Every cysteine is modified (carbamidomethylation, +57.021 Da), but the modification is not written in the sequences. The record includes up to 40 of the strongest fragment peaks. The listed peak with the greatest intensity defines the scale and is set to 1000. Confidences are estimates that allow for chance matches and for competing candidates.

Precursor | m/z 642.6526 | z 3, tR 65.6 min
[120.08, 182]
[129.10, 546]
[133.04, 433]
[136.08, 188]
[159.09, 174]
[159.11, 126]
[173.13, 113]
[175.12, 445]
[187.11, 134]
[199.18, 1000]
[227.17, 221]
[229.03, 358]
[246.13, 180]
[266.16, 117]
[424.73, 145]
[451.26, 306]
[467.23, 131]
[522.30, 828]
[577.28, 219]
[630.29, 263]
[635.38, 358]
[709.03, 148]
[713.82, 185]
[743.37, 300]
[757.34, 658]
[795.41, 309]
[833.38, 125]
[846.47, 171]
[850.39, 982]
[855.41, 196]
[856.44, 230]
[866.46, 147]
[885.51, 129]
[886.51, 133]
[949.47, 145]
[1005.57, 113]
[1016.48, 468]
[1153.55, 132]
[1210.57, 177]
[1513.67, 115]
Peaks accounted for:
| m/z | ion |
|---|---|
| 175.12 | y1 +R |
| 630.29 | y4 +YYE |
| 743.37 | y5 +I |
| 1016.48 | y7 +CI |
| 1153.55 | y8 +H |
| 577.28 | y8(2+) |
| 1210.57 | y9 +G |
| 713.82 | y11(2+) +SE |
| 1513.67 | y12 +S |
| 757.34 | y12(2+) |
| 850.39 | y14(2+) +SV |
| 227.17 | b2 +LI |
| 199.18 | a2 |
| 159.11 | internal SV-28 |
| 187.11 | internal SV |
| 133.04 | imm(C(cam)) |
| 136.08 | imm(Y) |
Candidate sequences:
1) LISVSSEGHCIIYYER [99%]
Chemical formula: C85H132N22O27S | Monoisotopic mass: 1924.9353 Da | Error: +0.3 ppm | Intensity explained: 53% | Cleavages seen: 9 of 15 | Protein match: Neurobeachin (NBEA, Q8NFP9) | Protein positions: 2828-2843 | Organism: Homo sapiens | Precursor neutral mass: 1924.936 Da | Stretches of unproven order: S3-V4, S6-E7, C10-I11, Y13-E15
Likely also present: NSKPVHTTILNPHIHLM(ox)GDESACIAYIR, charge 5, m/z 641.53; its peaks: y3 451.26, y4 522.30, y5 635.38, y6 795.41, y7 866.46

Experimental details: The analysed material came from Homo sapiens. Conditions of this sample: material: frontal cortex; clinical group: Alzheimer's disease. Digest: trypsin. How were the spectra acquired? On Orbitrap Eclipse, using HCD.